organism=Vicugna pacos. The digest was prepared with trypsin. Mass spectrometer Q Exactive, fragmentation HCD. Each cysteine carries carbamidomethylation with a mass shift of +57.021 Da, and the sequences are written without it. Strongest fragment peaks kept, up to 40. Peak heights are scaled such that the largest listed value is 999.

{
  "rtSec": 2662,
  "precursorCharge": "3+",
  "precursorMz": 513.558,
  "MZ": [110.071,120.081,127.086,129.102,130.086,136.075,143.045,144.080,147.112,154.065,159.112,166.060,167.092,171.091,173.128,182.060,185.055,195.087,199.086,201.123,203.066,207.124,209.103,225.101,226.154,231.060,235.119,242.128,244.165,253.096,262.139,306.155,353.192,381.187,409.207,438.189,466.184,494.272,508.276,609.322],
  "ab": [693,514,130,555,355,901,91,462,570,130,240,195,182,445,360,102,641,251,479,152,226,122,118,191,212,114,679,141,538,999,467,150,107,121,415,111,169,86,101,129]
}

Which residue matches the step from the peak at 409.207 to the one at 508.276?
For a gap of 99.069, the match is valine (V), with residue mass 99.068.

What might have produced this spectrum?
DDPHACYATVFDK
ID confidence: confident, 99%

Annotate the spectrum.
ion	m/z
immonium H	110.071
immonium F	120.081
y1-H2O	129.102
y1-NH3	130.086
immonium Y	136.075
y1	147.112
a2	203.066
b2	231.060
y2	262.139
int. PHA	306.155
y3	409.207
int. PHAC	466.184
y4	508.276
y5	609.322